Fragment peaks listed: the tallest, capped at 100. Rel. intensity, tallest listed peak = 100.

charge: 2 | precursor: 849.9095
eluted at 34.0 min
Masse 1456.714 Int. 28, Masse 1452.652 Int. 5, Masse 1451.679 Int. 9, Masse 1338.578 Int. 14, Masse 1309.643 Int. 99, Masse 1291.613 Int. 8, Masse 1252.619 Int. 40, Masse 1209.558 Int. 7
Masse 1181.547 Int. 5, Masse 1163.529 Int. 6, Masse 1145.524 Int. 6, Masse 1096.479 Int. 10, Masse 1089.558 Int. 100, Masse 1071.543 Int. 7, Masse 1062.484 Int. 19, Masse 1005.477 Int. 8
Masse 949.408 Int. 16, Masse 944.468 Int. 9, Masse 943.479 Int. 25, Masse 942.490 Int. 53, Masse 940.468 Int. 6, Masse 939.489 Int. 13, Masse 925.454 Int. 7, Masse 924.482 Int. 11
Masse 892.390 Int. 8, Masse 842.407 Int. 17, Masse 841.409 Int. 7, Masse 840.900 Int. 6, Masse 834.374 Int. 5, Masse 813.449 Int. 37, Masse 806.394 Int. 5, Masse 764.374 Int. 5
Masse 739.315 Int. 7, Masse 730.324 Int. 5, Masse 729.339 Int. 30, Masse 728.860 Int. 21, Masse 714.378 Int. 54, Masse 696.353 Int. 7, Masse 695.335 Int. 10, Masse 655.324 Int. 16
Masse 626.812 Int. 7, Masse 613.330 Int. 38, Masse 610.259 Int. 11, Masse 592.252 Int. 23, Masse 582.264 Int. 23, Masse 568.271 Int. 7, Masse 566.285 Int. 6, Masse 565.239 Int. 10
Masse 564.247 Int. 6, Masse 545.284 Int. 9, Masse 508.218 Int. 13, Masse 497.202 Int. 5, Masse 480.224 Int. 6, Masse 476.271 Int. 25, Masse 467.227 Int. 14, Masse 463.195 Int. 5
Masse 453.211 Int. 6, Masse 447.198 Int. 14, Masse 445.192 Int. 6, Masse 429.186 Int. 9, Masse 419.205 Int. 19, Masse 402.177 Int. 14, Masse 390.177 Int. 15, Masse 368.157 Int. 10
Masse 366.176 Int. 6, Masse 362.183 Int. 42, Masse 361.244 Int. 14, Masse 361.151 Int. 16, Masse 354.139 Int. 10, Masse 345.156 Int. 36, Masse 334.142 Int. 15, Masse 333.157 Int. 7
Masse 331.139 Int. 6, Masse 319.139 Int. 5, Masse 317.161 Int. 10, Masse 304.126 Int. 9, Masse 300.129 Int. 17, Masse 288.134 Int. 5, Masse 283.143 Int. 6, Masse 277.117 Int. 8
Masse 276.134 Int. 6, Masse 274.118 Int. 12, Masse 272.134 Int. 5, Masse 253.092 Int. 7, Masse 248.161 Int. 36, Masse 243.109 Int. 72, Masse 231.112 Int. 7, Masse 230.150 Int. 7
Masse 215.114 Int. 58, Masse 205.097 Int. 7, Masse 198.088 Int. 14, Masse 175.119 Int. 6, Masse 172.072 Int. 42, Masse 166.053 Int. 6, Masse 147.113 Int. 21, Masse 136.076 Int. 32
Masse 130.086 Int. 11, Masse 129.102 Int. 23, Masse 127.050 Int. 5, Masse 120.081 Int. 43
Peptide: GGGAFGYFEVTHDITK (0.99)
Modifications: none | Calculated monoisotopic mass: 1697.8049 Da | Precursor mass error: -0.3 ppm | Intensity explained: 70% | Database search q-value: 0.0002 | Neutral mass: 1697.804 Da | Order not shown by the fragments: none
Ion assignments:
- 120.081: Imm-F
- 129.102: y1-H2O
- 130.086: y1-NH3
- 136.076: Imm-Y
- 147.113: y1
- 172.072: b3
- 205.097: int(FG)
- 215.114: a4
- 230.150: y2-H2O
- 243.109: b4
- 248.161: y2
- 253.092: int(HD)
- 276.134: int(GAF)
- 277.117: int(FE)
- 333.157: int(GGAF)
- 354.139: int(THD)
- 361.244: y3
- 362.183: a5
- 366.176: int(HDI)
- 390.177: b5
- 419.205: a6
- 429.186: b6-H2O
- 447.198: b6
- 453.211: int(VTHD)
- 467.227: int(EVTH)
- 476.271: y4
- 497.202: int(GYFE)
- 545.284: y9++
- 582.264: a7
- 592.252: b7-H2O
- 610.259: b7
- 613.330: y5
- 626.812: y10++
- 655.324: y11++
- 714.378: y6
- 728.860: y12++
- 739.315: b8-H2O
- 764.374: y13++
- 813.449: y7
- 840.900: p-H2O++
- 841.409: p-H2O++ isotope
- 924.482: y8-H2O
- 925.454: y8-NH3
- 942.490: y8
- 1071.543: y9-H2O
- 1089.558: y9
- 1252.619: y10
- 1309.643: y11
- 1338.578: b13
- 1456.714: y12

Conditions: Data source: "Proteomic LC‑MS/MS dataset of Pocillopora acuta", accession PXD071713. The analysed material came from Pocillopora acuta. Recorded for this sample: material: whole larvae (pool of 10); time: stage 4 settler. The proteins underwent trypsin digestion. Instrument used: Q Exactive HF. Fragmentation used: HCD.